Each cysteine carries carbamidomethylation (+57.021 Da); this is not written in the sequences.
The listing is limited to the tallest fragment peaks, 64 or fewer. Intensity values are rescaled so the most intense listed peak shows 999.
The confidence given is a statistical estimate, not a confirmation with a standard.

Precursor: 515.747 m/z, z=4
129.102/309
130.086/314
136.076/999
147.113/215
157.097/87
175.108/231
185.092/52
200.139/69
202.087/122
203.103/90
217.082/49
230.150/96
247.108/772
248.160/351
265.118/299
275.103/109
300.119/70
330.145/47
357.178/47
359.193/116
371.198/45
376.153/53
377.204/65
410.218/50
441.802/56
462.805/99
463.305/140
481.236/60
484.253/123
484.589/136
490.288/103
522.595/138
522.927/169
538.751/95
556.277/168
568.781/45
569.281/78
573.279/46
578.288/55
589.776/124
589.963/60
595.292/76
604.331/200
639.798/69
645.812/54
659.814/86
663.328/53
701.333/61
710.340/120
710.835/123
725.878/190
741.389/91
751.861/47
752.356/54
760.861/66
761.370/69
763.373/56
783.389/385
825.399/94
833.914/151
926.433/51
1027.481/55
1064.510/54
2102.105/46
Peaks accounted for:
* 136.076 = Imm-Y
* 783.389 = y13(2+)
* 248.160 = y2
* 130.086 = y1-NH3
* 129.102 = y1-H2O
* 265.118 = a2
* 175.108 = int. TT-CO
* 147.113 = y1
* 604.331 = y5
* 725.878 = y12(2+)
* 522.927 = y13(3+) iso1
* 556.277 = y14(3+)
* 833.914 = y14(2+)
* 522.595 = y13(3+)
* 484.589 = y12(3+) iso1
* 484.253 = y12(3+)
* 359.193 = y3-H2O
* 275.103 = b2-H2O
* 490.288 = y4
* 230.150 = y2-H2O
* 825.399 = y14-NH3(2+)
* 741.389 = y6
* 203.103 = int. TT
* 377.204 = y3
* 589.963 = y15(3+)
* 376.153 = b3-H2O
* 185.092 = int. TT-H2O
* 217.082 = int. TD
* 357.178 = int. NIE
* 371.198 = y6(2+)
Leading candidate: EYTTDAGRVYYHNIETK (almost certain, 99%)
Modifications: none
Share of listed intensity explained: 63%
Protein: Pre-mRNA-processing factor 40 homolog A isoform X1 (LOC113497376, A0A7E5VX70)
Protein positions: 144-160
Measured neutral mass: 2058.959 Da

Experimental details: The sample material stems from Trichoplusia ni. Sample details: strain: High Five cells; material: purified recombinant human UBR4/KCMF1/CALM1 complex with copurified insect proteins; extract: HisTrap affinity and size-exclusion purification. Digestion was done with trypsin. Instrument used: Orbitrap Exploris 480. Fragmentation used: HCD.